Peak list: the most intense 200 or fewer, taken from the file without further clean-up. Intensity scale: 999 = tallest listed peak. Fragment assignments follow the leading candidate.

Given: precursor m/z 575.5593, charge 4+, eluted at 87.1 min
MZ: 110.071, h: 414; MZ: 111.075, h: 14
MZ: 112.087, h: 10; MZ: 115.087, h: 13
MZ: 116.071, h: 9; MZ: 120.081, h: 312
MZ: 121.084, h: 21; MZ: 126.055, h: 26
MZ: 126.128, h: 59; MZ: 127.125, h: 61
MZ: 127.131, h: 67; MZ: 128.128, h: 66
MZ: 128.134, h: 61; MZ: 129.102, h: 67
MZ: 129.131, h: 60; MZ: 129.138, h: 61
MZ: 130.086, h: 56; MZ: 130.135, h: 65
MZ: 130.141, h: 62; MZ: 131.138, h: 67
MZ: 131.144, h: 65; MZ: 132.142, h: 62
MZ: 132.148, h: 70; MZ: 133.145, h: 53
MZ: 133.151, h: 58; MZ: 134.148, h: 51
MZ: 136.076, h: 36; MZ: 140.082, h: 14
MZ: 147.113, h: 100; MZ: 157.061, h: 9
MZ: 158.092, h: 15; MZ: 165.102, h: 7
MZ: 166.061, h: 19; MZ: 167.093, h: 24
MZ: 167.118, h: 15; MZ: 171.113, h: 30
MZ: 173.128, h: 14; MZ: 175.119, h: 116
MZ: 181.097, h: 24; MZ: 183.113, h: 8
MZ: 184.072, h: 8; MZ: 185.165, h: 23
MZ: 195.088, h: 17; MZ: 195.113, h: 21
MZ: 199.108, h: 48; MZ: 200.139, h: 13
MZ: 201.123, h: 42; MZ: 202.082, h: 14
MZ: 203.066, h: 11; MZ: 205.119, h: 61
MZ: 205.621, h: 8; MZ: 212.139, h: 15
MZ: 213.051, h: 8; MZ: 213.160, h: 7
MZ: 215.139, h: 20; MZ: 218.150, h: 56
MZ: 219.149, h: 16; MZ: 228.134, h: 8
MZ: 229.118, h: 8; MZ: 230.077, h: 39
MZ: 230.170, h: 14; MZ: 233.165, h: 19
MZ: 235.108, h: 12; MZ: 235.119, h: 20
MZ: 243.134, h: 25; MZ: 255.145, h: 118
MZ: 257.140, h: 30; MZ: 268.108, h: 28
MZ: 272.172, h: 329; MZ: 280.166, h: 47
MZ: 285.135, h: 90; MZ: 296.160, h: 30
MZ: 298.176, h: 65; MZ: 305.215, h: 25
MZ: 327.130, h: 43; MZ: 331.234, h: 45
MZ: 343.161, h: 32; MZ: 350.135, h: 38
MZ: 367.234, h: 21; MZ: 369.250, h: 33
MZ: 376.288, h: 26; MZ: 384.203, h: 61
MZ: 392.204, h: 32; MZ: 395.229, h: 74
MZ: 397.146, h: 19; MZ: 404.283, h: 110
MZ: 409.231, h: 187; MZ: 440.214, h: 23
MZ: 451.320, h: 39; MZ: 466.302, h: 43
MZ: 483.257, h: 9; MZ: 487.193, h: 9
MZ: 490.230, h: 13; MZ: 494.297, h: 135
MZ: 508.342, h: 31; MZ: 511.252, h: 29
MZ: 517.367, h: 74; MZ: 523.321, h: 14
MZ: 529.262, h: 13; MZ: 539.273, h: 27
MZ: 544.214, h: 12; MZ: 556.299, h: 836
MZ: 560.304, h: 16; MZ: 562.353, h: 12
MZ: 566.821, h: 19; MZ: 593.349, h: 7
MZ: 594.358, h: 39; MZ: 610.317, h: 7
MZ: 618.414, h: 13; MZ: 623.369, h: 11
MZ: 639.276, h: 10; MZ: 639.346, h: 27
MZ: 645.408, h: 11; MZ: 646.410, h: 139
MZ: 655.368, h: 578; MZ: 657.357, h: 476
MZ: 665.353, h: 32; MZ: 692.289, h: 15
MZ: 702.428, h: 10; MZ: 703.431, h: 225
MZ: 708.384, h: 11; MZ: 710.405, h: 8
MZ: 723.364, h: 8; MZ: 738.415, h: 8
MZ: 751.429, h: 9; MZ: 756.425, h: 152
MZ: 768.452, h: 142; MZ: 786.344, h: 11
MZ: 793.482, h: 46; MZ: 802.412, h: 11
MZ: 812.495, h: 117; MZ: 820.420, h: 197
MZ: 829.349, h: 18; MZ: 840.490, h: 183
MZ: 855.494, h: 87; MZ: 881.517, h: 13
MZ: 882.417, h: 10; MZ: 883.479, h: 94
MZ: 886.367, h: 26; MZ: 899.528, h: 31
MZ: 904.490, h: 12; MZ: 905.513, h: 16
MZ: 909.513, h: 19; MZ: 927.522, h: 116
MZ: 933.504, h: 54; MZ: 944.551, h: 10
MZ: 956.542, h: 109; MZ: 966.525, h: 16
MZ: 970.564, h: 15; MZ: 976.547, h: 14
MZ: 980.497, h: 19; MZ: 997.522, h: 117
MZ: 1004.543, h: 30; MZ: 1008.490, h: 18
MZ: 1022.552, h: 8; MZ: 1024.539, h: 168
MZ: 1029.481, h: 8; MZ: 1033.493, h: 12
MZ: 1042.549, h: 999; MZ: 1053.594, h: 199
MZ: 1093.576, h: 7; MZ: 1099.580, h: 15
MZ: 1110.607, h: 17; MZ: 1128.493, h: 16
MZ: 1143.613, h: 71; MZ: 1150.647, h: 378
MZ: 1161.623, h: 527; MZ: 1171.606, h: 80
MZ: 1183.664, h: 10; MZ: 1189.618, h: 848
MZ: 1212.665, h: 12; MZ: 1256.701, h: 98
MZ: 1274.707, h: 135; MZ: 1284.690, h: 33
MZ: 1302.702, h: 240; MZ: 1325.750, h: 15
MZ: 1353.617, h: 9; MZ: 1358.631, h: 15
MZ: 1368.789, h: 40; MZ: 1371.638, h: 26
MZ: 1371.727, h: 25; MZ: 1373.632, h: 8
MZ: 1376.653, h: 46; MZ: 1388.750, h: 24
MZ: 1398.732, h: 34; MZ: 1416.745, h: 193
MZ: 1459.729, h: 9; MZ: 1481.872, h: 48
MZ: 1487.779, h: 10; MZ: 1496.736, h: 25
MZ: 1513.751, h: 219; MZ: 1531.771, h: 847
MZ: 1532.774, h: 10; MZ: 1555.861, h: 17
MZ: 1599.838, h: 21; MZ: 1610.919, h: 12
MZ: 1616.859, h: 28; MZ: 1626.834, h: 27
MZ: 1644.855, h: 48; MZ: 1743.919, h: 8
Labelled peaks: y1 = 175.12; y2 = 272.17; y3 = 409.23; y3(2+) = 205.12; y4 = 556.30; y5 = 655.37; y6 = 768.45; y7 = 883.48; y8 = 997.52; y9 = 1110.61; y12 = 1459.73; b1 = 404.28; b2 = 517.37; b3 = 646.41; b4 = 703.43; b5 = 840.49; b6 = 927.52; b7 = 1042.55; b8 = 1189.62; b9 = 1302.70; b10 = 1416.75; b11 = 1531.77; b12 = 1644.86; b13 = 1743.92; y1-17 = 158.09; y2-17 = 255.15; y3-17 = 392.20; y4-17 = 539.27; y6-17 = 751.43; y8-17 = 980.50; y9-17 = 1093.58; b6-18 = 909.51; b7-18 = 1024.54; b8-18 = 1171.61; b9-18 = 1284.69; b10-18 = 1398.73; b11-18 = 1513.75; b12-18 = 1626.83; a1 = 376.29; a3 = 618.41; a5 = 812.50; a6 = 899.53; a8 = 1161.62; a9 = 1274.71; a10 = 1388.75; a12 = 1616.86; internal GH-28 = 167.09; internal LV-28 = 185.17; internal GH = 195.09; internal IN-28 = 200.14; internal DL-28 = 201.12; internal ND-28 = 202.08; internal SD = 203.07; internal LV = 213.16; internal LE-28 = 215.14; internal IN = 228.13; internal DL = 229.12; internal ND = 230.08; internal HP = 235.12; internal LE = 243.13; internal FH-28 = 257.14; internal FH = 285.14; internal IND = 343.16; internal SDF = 350.14; internal VFH = 384.20; internal GHSD = 397.15; internal HSDF = 487.19; internal DFIN = 490.23; Imm-H = 110.07; Imm-R-17 = 112.09; Imm-F = 120.08; cleaved tag = 305.22; reporter = 126.13; reporter = 127.13; reporter = 127.13; reporter = 128.13; reporter = 128.13; reporter = 129.13; reporter = 129.14; reporter = 130.14; reporter = 130.14; reporter = 131.14; reporter = 131.14; reporter = 132.14; reporter = 132.15; reporter = 133.15; reporter = 133.15; reporter = 134.15; Imm-H iso1 = 111.08; Imm-F iso1 = 121.08; y3(2+) iso1 = 205.62; b11 iso1 = 1532.77
Possible peptides: {"[TMTpro]-VLEGHSDFINDLVFHPR": "very high, 99%"}
Modified residues: a TMTpro tag on the N-terminus | Monoisotopic mass: 2298.2082 Da | Precursor error: -0.0 ppm | Explained intensity: 72% | Bond coverage: 16 of 16 | Protein match: Nucleoporin 37 (Nup37, A0A8I6GDJ4) | Protein positions: 119-135 | Species: Rattus norvegicus | Order taken from the database: none

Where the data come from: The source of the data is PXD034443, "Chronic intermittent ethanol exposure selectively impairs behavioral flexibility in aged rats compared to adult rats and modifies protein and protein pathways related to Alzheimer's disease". Sample: Rattus norvegicus. Sample details: material: hippocampus; time: young adult (8 weeks old at start); tmt mix: ethanol gavage and water gavage rats; fraction: 5. Digestion enzyme: trypsin. What were the spectra measured on? Q Exactive HF.